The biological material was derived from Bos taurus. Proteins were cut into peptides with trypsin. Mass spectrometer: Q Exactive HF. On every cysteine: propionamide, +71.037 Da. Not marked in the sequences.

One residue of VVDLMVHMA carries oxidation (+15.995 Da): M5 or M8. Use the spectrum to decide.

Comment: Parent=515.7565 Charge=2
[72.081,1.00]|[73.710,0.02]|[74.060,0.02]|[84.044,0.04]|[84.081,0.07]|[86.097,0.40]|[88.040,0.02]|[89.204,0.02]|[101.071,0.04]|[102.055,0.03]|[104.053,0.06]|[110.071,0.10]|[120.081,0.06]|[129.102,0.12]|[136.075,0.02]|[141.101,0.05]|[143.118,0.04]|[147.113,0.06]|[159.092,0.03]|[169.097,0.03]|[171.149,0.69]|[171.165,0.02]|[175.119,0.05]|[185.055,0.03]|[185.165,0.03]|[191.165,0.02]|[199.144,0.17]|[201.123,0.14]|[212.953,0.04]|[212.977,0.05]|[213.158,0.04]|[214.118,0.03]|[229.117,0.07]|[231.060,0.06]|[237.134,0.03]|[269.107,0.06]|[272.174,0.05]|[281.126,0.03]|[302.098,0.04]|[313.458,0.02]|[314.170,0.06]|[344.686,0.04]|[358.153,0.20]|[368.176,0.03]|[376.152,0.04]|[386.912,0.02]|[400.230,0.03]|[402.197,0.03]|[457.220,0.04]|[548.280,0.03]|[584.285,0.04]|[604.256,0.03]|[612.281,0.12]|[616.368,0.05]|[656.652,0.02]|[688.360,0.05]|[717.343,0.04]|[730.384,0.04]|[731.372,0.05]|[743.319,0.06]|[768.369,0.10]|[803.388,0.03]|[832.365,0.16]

The modification lies on M5, hence VVDLM[Oxidation]VHMA. Placement on M5 fits y4²⁺ at 229.117 and y3 at 358.153; placement on M8 does not.

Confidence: high
Annotated peaks: 72.081 imm. V | 171.149 a2 | 86.097 imm. L/I | 358.153 y3 | 199.144 b2 | 832.365 y7 | 110.071 imm. H | 768.369 y7-CH4SO | 229.117 y4²⁺ | 269.107 internal HM | 314.170 b3 | 104.053 imm. M | 717.343 y6 | 376.152 internal DLM[Oxidation] | 457.220 y4 | 237.134 internal VH | 368.176 internal VHM | 604.256 y5 | 88.040 imm. D